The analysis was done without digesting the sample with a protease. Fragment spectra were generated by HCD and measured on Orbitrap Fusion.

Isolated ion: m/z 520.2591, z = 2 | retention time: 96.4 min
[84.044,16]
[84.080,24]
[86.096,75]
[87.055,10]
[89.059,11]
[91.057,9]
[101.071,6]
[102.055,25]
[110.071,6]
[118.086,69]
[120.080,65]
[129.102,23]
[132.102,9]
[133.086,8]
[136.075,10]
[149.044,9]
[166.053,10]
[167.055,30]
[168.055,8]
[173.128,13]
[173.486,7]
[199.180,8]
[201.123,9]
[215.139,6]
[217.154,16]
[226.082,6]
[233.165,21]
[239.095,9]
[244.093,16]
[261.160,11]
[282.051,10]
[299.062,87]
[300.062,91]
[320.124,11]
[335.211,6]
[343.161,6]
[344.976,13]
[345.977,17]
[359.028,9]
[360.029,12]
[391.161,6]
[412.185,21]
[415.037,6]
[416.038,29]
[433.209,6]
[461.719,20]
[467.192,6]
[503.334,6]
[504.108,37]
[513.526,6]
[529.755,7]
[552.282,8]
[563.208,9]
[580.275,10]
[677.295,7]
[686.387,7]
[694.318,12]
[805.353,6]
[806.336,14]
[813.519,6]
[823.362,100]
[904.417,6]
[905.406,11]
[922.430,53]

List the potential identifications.
FLDGFNEVV
Confidence: near certain
Alternative assignments: none found

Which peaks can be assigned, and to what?
84.04 imm(E-H2O), 86.10 imm(L/I), 87.06 imm(N), 102.06 imm(E), 118.09 y1+, 120.08 imm(F), 217.15 y2+, 226.08 NE-H2O internal, 233.17 a2+, 244.09 NE internal, 261.16 b2+, 320.12 DGF internal, 343.16 NEV internal, 391.16 FNE internal, 433.21 b4+, 552.28 a5+, 580.28 b5+, 677.30 b6-NH3+, 694.32 b6+, 805.35 b7-H2O+, 806.34 b7-NH3+, 823.36 b7+, 904.42 b8-H2O+, 905.41 b8-NH3+, 922.43 b8+

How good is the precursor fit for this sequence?
m/z calculated: 520.2584. Resulting error: +1.4 ppm.

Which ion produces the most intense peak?
Peak at m/z 823.362, assigned b7+: the first 7 residues (FLDGFNE), charge 1+.